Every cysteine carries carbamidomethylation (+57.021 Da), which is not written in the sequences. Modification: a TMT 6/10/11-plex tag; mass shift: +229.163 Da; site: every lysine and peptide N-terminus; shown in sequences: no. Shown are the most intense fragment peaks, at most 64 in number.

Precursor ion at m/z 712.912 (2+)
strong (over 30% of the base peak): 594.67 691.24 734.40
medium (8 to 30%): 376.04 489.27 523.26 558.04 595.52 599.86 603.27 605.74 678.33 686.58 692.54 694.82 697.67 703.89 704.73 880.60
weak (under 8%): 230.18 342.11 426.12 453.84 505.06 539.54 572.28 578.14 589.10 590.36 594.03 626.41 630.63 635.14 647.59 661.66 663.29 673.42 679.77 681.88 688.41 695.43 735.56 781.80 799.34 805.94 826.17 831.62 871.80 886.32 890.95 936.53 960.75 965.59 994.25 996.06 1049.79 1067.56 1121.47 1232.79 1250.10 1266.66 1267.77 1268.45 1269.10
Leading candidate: TSATTPNFK, very likely
Modifications: only the fixed ones; Calculated mass: 1423.8077 Da; Intensity explained: 28%; Cleavages seen: 5 of 8; Protein's organism: Mus musculus; Order not fixed by the main ion series: T1-A3, P6-N7
Fragment annotation: y4+ = 734.40 | b5+ = 691.24 | parent-H2O++ = 703.89 | y1+ = 376.04 | b3+ = 489.27 | y2+ = 523.26 | y6+ = 936.53 | y4+ isotope = 735.56 | b4+ = 590.36 | b4-H2O+ = 572.28 | a5+ = 663.29 | b5-H2O+ = 673.42

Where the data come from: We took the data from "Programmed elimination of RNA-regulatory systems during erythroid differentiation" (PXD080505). Organisms in this study: Homo sapiens and Mus musculus. The sample: material: sorted blood reticulocytes; method: TMT multiplexed, SPS-MS3 with FAIMS; fraction: BPRP fraction 09. Digested with trypsin. Fragmentation by CID. Fragment masses are of low resolution, good to about 0.5 m/z.